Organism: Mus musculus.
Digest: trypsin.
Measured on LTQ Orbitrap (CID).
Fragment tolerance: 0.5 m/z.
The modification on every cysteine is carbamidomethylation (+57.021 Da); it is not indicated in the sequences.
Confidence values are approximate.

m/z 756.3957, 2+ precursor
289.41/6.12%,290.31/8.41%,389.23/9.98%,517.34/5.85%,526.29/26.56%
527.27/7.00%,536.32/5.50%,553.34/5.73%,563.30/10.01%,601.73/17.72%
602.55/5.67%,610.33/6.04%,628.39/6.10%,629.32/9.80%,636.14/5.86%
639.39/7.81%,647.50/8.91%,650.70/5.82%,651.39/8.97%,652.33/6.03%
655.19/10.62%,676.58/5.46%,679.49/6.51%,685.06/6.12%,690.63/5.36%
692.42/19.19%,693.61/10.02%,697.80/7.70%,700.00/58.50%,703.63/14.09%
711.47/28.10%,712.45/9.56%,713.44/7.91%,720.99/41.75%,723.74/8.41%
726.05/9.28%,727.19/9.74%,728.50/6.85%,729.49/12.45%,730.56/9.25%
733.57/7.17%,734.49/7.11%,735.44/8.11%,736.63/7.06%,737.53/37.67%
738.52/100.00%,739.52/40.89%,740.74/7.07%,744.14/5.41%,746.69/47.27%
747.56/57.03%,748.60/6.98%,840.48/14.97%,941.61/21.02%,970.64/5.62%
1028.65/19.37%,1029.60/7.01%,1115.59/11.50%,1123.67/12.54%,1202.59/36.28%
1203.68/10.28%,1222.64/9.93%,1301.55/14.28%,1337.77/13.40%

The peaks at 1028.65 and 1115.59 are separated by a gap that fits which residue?
Subtraction gives 86.94, which matches the residue mass of serine (S) (87.03).

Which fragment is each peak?
290.31 y2 +DR
389.23 y3 +V
526.29 y4 +H
639.39 y5 +L
840.48 y7 +SN
941.61 y8 +T
1028.65 y9 +S
1115.59 y10 +S
1202.59 y11 +S
1301.55 y12 +V
651.39 y12 2+
700.00 y13 2+ +P
1123.67 b11
1222.64 b12 +V
1337.77 b13 +D
735.44 y6-H2O
553.34 b6-H2O
747.56 precursor-H2O 2+
527.27 y4 isotope
1029.60 y9 isotope
1203.68 y11 isotope

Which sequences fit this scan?
LPVSSSTSNLHVDR - confident

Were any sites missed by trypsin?
It has none.